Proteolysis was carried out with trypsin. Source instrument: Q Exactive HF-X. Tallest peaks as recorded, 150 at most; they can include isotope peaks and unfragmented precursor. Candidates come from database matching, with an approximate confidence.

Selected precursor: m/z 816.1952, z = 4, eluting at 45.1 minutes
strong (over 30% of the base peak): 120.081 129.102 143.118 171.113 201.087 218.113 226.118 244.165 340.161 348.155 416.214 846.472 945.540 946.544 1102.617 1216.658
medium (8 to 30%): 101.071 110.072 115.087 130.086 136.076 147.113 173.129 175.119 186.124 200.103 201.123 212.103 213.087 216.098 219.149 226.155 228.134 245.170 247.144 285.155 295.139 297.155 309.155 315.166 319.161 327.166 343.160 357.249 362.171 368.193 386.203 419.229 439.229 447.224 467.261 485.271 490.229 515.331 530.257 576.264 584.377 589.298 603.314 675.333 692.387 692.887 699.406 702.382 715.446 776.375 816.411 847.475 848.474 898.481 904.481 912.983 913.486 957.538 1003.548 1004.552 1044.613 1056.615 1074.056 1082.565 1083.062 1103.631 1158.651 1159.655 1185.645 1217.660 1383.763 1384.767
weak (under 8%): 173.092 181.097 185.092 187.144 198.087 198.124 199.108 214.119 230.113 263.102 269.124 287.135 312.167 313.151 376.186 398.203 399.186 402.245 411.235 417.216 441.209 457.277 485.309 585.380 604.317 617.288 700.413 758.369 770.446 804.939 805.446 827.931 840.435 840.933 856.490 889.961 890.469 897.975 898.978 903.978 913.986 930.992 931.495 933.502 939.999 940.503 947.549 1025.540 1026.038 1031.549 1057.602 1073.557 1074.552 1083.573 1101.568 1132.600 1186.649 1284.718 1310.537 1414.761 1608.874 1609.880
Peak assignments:
y1 +K 147.113
y2 +P 244.165
y3 +I 357.249
y4 +Q 485.309
y5 +V 584.377
y6 +D 699.406
y7 +F 846.472
y8 +V 945.540
y9 +V 1044.613
y10 +N 1158.651
y12 +PQ 1383.763
y12²⁺ 692.387
y14 +PQ 1608.874
y14²⁺ 804.939
b2 +VA 171.113
b3 +N 285.155
b4 +T 386.203
b5 +V 485.271
b16²⁺ 939.999
y1-H2O 129.102
y1-NH3 130.086
y2-H2O 226.155
b4-H2O 368.193
b5-H2O 467.261
b16-H2O²⁺ 930.992
a2 143.118
a5 457.277
internal-ANT-H2O 269.124
internal-ANT 287.135
internal-SPQ-H2O 295.139
internal-NTV-H2O 297.155
internal-SPQ 313.151
internal-NTV 315.166
internal-PQN 340.161
internal-DVQ 343.160
internal-VFD 362.171
internal-PQNV 439.229
internal-FDVQ 490.229
imm. Q 101.071
imm. H 110.072
imm. F 120.081
y2 M+1 245.170
y5 M+1 585.380
y12²⁺ M+1 692.887
y6 M+1 700.413
y14²⁺ M+1 805.446
y7 M+1 847.475
y7 M+2 848.474
b16-H2O²⁺ M+1 931.495
b16²⁺ M+1 940.503
y8 M+1 946.544
y8 M+2 947.549
y10 M+1 1159.655
y12 M+1 1384.767
y14 M+1 1609.880
Peptide: VANTVIQTK(hex)VVNHSPQPQNVVFDVQIPK (confidence 0.75) / none of these (confidence 0.25)